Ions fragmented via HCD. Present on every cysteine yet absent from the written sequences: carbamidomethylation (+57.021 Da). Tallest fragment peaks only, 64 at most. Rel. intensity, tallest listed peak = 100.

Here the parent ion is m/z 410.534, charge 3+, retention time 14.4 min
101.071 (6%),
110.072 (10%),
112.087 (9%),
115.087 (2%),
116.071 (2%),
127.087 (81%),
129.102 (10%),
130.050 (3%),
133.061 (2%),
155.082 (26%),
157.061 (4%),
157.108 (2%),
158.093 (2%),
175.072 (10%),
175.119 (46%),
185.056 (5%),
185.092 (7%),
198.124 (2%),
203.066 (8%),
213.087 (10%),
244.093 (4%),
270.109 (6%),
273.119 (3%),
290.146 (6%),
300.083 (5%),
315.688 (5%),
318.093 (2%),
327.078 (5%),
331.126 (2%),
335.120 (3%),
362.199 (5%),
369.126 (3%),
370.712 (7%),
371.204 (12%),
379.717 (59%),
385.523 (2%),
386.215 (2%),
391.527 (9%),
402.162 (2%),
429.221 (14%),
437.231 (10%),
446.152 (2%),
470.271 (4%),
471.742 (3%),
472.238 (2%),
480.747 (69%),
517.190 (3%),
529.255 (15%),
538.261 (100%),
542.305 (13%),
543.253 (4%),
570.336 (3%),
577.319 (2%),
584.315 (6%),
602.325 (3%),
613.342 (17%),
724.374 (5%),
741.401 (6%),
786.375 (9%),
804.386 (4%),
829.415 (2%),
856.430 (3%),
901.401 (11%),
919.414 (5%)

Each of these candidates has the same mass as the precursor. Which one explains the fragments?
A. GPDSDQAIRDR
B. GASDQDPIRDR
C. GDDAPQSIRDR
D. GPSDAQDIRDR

A, namely GPDSDQAIRDR. b and y ions that find a matching peak: 9 for A, 4 for B, 2 for C and 5 for D.

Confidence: very strong
Peak labels: 101.071 (imm(Q)); 112.087 (imm(R-NH3)); 127.087 (a2+); 155.082 (b2+); 157.108 (y1-H2O+); 158.093 (y1-NH3+); 175.072 (internal DS-CO); 175.119 (y1+); 185.056 (internal DS-H2O); 185.092 (internal PD-CO); 203.066 (internal DS); 213.087 (internal PD); 244.093 (internal DQ); 270.109 (b3+); 273.119 (y2-NH3+); 290.146 (y2+); 300.083 (internal DSD-H2O); 315.688 (y5++); 318.093 (internal DSD); 331.126 (internal SDQ); 370.712 (y6-H2O++); 371.204 (y6-NH3++); 379.717 (y6++); 391.527 (y10+++); 402.162 (internal SDQA); 429.221 (y3-NH3+); 437.231 (y7++); 446.152 (internal DSDQ); 471.742 (y8-H2O++); 472.238 (y8-NH3++); 480.747 (y8++); 529.255 (y9-H2O++); 538.261 (y9++); 542.305 (y4-NH3+); 613.342 (y5-NH3+); 741.401 (y6-NH3+); 856.430 (y7-NH3+)